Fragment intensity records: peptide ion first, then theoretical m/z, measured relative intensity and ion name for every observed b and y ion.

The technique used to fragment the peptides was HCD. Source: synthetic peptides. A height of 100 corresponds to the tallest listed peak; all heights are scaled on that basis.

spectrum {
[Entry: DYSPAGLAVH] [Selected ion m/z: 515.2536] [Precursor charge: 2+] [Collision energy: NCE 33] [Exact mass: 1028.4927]
| 156.0768 | 54 | <y1>
| 255.1452 | 26 | <y2>
| 279.0975 | 66 | <b2>
| 326.1823 | 23 | <y3>
| 332.6925 | 100 | <y7++>
| 366.1296 | 21 | <b3>
| 376.2085 | 14 | <y8++>
| 439.2664 | 11 | <y4>
| 496.2878 | 48 | <y5>
| 567.3250 | 57 | <y6>
| 664.3777 | 100 | <y7>
| 751.4097 | 36 | <y8>
}

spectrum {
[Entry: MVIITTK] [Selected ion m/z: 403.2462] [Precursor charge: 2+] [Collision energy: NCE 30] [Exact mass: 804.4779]
| 147.1128 | 29 | <y1>
| 231.1162 | 34 | <b2>
| 248.1605 | 27 | <y2>
| 344.2002 | 4 | <b3>
| 349.2082 | 61 | <y3>
| 462.2922 | 41 | <y4>
| 575.3763 | 100 | <y5>
| 659.3796 | 1 | <b6>
| 674.4447 | 41 | <y6>
}

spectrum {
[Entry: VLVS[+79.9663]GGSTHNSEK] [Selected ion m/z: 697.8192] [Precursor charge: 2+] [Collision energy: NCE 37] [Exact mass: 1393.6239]
| 147.1128 | 30 | <y1>
| 213.1598 | 100 | <b2>
| 276.1554 | 10 | <y2>
| 363.1874 | 16 | <y3>
| 477.2303 | 32 | <y4>
| 614.2892 | 35 | <y5>
| 715.3369 | 15 | <y6>
| 802.3690 | 16 | <y7>
| 859.3904 | 18 | <y8>
| 916.4119 | 24 | <y9>
| 1083.4103 | 10 | <y10>
}

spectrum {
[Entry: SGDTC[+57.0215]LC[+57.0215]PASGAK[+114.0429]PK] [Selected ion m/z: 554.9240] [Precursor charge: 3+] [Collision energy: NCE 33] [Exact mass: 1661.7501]
| 145.0608 | 11 | <b2>
| 147.1128 | 28 | <y1>
| 244.1656 | 28 | <y2>
| 260.0877 | 14 | <b3>
| 361.1354 | 8 | <b4>
| 435.2456 | 32 | <y8++>
| 486.3035 | 17 | <y3>
| 515.2609 | 7 | <y9++>
| 521.1660 | 23 | <b5>
| 557.3406 | 8 | <y4>
| 614.3621 | 43 | <y5>
| 634.2501 | 27 | <b6>
| 701.3940 | 100 | <y6>
| 772.4312 | 28 | <y7>
| 794.2808 | 31 | <b7>
| 869.4839 | 74 | <y8>
| 1029.5146 | 6 | <y9>
}

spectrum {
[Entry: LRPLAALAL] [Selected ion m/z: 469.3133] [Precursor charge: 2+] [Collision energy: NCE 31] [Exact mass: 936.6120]
| 132.1019 | 36 | <y1>
| 203.1390 | 34 | <y2>
| 270.1924 | 4 | <b2>
| 311.7054 | 9 | <b6++>
| 368.2474 | 5 | <b7++>
| 480.3293 | 3 | <b4>
| 551.3664 | 11 | <b5>
| 622.4035 | 100 | <b6>
| 735.4875 | 79 | <b7>
| 806.5247 | 42 | <b8>
}

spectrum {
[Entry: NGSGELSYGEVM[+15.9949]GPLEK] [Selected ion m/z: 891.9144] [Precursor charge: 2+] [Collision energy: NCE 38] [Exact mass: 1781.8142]
| 147.1128 | 12 | <y1>
| 172.0717 | 43 | <b2>
| 259.1037 | 13 | <b3>
| 276.1554 | 30 | <y2>
| 316.1252 | 9 | <b4>
| 389.2395 | 4 | <y3>
| 445.1678 | 11 | <b5>
| 486.2922 | 59 | <y4>
| 543.3137 | 100 | <y5>
| 558.2518 | 3 | <b6>
| 690.3491 | 36 | <y6>
| 789.4175 | 14 | <y7>
| 918.4601 | 7 | <y8>
| 975.4816 | 29 | <y9>
| 1138.5449 | 15 | <y10>
| 1225.5769 | 17 | <y11>
}